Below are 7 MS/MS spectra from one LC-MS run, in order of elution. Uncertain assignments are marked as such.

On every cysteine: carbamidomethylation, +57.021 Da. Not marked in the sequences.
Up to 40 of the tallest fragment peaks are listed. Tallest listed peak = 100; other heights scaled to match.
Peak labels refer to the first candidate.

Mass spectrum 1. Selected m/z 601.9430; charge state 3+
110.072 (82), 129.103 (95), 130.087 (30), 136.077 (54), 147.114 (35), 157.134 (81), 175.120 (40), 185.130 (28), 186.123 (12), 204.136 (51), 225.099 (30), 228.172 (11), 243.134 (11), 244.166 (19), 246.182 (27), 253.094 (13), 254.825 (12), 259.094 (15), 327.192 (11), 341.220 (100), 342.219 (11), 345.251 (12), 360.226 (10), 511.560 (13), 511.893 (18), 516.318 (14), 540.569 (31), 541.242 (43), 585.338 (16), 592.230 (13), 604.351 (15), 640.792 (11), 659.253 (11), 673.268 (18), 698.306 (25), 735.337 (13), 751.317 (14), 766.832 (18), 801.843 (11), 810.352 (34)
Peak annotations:
* 147.114 = y1 +K
* 204.136 = y2 +G
* 360.226 = y4 +GV
* 516.318 = y6 +GV
* 327.192 = y7++ +H
* 640.792 = y13++
* 698.306 = y14++ +D
* 766.832 = y15++ +H
* 511.560 = y15+++
* 810.352 = y16++ +S
* 540.569 = y16+++
* 185.130 = b2 +AL
* 673.268 = b13++
* 751.317 = b15++ +VG
* 129.103 = y1-H2O
* 130.087 = y1-NH3
* 186.123 = y2-H2O
* 801.843 = y16-NH3++
* 157.134 = a2
* 244.166 = a3
* 225.099 = int. SH
* 253.094 = int. HD
* 110.072 = H immonium
* 511.893 = y15+++ isotope
Possible peptides: {"ALSHDGTCTGEHGVGVGK with a sodium ion in place of a proton (+21.982 Da) (unlocalised)": "probable"}
Neutral mass: 1802.807 Da

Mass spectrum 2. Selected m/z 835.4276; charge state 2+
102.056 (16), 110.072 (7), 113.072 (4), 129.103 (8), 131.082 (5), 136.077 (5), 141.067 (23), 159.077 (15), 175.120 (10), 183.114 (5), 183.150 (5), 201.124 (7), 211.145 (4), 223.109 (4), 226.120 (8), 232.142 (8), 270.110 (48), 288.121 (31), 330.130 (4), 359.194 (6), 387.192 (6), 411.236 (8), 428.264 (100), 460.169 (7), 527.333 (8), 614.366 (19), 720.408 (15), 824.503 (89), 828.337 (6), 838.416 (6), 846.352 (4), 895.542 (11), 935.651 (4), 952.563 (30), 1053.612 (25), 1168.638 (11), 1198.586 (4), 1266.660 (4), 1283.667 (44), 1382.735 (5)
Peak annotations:
* 175.120 = y1 +R
* 232.142 = y2 +G
* 428.264 = y4 +PV
* 527.333 = y5 +V
* 614.366 = y6 +S
* 824.503 = y8 +PI
* 895.542 = y9 +A
* 952.563 = y10 +G
* 1053.612 = y11 +T
* 1168.638 = y12 +D
* 1283.667 = y13 +N[+0.9840]
* 1382.735 = y14 +V
* 159.077 = b2 +GT
* 288.121 = b3 +E
* 387.192 = b4 +V
* 846.352 = b9
* 411.236 = y4-NH3
* 141.067 = b2-H2O
* 270.110 = b3-H2O
* 828.337 = b9-H2O
* 131.082 = a2
* 359.194 = a4
* 183.114 = int. IS-H2O
* 183.150 = int. PI-CO
* 201.124 = int. IS
* 211.145 = int. PI
* 226.120 = int. GAP
* 330.130 = int. VN[+0.9840]D
* 102.056 = E immonium
Possible peptides: {"GTEVN[+0.9840]DTGAPISVPVGR": "secure"}
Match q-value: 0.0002
Neutral mass: 1668.841 Da

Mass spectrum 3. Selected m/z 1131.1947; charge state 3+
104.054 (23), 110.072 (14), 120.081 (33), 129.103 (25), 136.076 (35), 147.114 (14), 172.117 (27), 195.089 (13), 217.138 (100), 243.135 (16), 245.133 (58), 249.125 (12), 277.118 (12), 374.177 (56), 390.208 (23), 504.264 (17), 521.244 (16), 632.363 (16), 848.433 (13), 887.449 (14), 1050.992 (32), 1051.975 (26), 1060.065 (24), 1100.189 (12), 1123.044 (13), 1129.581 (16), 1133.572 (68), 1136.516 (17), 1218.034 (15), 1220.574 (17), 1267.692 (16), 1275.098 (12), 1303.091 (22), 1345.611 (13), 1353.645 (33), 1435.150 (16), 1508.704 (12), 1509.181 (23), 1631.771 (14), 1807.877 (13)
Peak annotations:
* 147.114 = y1 +K
* 504.264 = y4 +EVE
* 632.363 = y5 +K
* 848.433 = y7 +TD
* 1220.574 = y10 +GWE
* 1050.992 = y18++
* 1136.516 = y20++ +GN
* 1218.034 = y21++ +Y
* 1303.091 = y23++ +GL
* 1353.645 = y24++ +T
* 1435.150 = y25++ +Y
* 1508.704 = y26++ +F
* 245.133 = b2 +ML
* 374.177 = b3 +E
* 521.244 = b4 +F
* 129.103 = y1-H2O
* 217.138 = a2
* 243.135 = int. LE
* 249.125 = int. EF-CO
* 277.118 = int. EF
* 104.054 = M immonium
* 110.072 = H immonium
* 120.081 = F immonium
* 136.076 = Y immonium
Possible peptides: {"MLEFYTGLYGNPHSSTHAYGWETDKEVEK picked at isotope +2": "probable"}
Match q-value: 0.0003
Neutral mass: 3390.562 Da (M+2 peak)

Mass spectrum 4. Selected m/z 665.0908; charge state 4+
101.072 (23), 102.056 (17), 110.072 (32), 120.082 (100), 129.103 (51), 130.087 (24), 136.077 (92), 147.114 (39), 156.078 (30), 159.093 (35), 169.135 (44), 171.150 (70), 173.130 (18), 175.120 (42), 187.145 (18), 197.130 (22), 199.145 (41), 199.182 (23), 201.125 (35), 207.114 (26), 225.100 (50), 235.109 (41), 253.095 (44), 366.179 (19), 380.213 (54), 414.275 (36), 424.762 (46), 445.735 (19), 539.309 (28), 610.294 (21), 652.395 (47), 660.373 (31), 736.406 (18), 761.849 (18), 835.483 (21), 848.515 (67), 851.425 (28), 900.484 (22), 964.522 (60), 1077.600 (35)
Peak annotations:
* 175.120 = y1 +R
* 539.309 = y4 +NHI
* 652.395 = y5 +L
* 848.515 = y7 +PV
* 424.762 = y7++
* 110.072 = H immonium
Possible peptides: {"DGLPPIVTHNMVDDSTDPVLNHIR picked at isotope +2": "uncertain"}
Neutral mass: 2656.334 Da (M+2 peak)

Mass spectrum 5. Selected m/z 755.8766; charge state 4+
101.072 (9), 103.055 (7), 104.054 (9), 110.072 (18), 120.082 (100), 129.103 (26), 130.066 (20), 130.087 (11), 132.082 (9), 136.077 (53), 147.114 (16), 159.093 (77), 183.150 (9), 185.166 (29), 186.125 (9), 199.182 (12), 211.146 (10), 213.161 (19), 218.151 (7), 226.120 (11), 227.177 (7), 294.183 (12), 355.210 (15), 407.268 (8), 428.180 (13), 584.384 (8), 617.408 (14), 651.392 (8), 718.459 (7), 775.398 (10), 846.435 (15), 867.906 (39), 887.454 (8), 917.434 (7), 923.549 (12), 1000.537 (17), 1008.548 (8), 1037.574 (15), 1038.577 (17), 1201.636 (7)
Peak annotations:
* 147.114 = y1 +K
* 218.151 = y2 +A
* 355.210 = y3 +H
* 775.398 = y6 +CFL
* 846.435 = y7 +A
* 867.906 = y15++
* 917.434 = y16++ +V
* 213.161 = b2 +VI
* 887.454 = b9
* 1000.537 = b10 +L
* 129.103 = y1-H2O
* 130.087 = y1-NH3
* 185.166 = a2
* 199.182 = int. IL-CO
* 227.177 = int. IL
* 428.180 = int. PSQD
* 101.072 = Q immonium
* 110.072 = H immonium
* 120.082 = F immonium
* 159.093 = W immonium
Possible peptides: {"VILDTGSSNLWVPSQDCTSLACFLHAK picked at isotope +1": "probable"}
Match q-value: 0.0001
Neutral mass: 3019.477 Da (M+1 peak)

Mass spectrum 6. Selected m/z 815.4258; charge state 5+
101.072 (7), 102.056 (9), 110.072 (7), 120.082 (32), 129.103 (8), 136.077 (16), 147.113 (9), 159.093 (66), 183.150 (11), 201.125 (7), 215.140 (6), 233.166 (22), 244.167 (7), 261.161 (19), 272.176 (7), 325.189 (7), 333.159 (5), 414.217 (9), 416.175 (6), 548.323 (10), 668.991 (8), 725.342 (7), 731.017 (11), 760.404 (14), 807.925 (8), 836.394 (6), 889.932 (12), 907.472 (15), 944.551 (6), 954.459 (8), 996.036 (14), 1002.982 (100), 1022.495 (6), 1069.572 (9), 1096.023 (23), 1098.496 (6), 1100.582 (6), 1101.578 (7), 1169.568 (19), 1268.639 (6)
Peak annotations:
* 147.113 = y1 +K
* 996.036 = y20++
* 1069.572 = y21++ +F
* 416.175 = b4
* 129.103 = y1-H2O
* 101.072 = Q immonium
* 102.056 = E immonium
* 110.072 = H immonium
* 120.082 = F immonium
* 136.077 = Y immonium
Possible peptides: {"TGQEILYDLENPINFSVFPGHQGGPHNHTIAALATALK picked at isotope +2": "uncertain"}
Neutral mass: 4072.093 Da (M+2 peak)

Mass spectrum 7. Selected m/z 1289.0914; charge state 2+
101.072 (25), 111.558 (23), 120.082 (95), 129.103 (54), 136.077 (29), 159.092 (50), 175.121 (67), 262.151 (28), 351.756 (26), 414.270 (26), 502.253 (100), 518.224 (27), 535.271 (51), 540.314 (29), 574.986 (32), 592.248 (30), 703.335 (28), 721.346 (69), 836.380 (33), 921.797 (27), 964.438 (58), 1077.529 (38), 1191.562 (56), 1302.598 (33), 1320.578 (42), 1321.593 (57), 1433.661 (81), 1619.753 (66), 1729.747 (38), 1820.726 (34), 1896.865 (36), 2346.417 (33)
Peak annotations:
* 175.121 = y1 +R
* 262.151 = y2 +S
* 535.271 = y4 +CI
* 721.346 = y5 +W
* 836.380 = y6 +D
* 964.438 = y7 +Q
* 1077.529 = y8 +I
* 1191.562 = y9 +N
* 1320.578 = y10 +E
* 1433.661 = y11 +L
* 1619.753 = y12 +W
* 703.335 = y5-H2O
* 1302.598 = y10-H2O
* 101.072 = Q immonium
* 120.082 = F immonium
* 136.077 = Y immonium
* 159.092 = W immonium
Possible peptides: {"TSEAEYFQWLENIQDWCISR picked at isotope +2": "secure"}
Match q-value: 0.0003
Neutral mass: 2576.168 Da (M+2 peak)

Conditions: The sample comes from Candida albicans. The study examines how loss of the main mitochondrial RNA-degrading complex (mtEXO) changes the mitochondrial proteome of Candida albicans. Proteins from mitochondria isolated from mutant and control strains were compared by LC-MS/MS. Isolated mitochondria; filter-aided sample preparation with trypsin digestion on 30 kDa spin filters; LC-MS/MS on an LTQ Orbitrap Elite. Recorded for this sample: material: isolated mitochondria; extract: FASP trypsin digest. Digest: trypsin. Mass spectrometer LTQ Orbitrap Elite, fragmentation HCD.